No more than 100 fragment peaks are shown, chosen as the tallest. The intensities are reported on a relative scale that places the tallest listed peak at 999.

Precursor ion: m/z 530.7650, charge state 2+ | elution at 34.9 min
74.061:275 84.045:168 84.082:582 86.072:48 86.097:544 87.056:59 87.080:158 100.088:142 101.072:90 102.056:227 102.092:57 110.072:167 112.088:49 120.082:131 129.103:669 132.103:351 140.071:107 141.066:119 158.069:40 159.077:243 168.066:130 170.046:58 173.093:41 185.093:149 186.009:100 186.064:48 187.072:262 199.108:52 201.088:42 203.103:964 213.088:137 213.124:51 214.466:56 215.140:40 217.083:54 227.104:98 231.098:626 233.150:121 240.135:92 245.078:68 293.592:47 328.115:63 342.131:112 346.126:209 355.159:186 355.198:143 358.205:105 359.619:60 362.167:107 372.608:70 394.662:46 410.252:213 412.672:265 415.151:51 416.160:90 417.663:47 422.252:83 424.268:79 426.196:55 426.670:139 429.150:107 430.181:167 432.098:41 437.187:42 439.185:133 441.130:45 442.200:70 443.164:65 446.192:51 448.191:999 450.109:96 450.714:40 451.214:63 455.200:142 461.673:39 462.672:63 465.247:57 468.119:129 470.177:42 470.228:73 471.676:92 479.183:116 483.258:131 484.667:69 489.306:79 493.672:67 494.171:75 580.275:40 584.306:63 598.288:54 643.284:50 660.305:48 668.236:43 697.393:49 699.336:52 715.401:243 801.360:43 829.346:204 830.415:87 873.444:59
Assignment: TEDPEKQTL (near certain, 99%)
PTMs: none
Chemical formula: C44H73N11O19
Calculated monoisotopic mass: 1059.5084 Da
Precursor error: +6.6 ppm
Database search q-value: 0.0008
Protein's organism: Homo sapiens
Precursor neutral mass: 1059.515 Da
Peak identities: a1 74.061 | immonium E-H2O 84.045 | immonium K-NH3 84.082 | immonium L/I 86.097 | immonium Q 101.072 | immonium E 102.056 | y1 132.103 | a2 203.103 | b2-H2O 213.088 | y2-H2O 215.140 | b2 231.098 | y2 233.150 | b3-H2O 328.115 | internal EDP 342.131 | b3 346.126 | internal PEK 355.198 | y6^2 358.205 | internal DPEK 470.228 | internal PEKQ 483.258 | y4 489.306 | internal PEKQT 584.306 | y6-H2O 697.393 | y6 715.401

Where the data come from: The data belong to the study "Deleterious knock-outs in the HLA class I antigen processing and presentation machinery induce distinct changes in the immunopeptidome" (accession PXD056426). Species sampled: Homo sapiens. Sample details: strain: HAP1; material: cultured cells; extract: HLA class I immunopeptides (W6/32 immunoprecipitation). Proteolytic digestion was not part of the sample preparation. The fragmentation method was HCD, and the measurements were made on Q Exactive HF.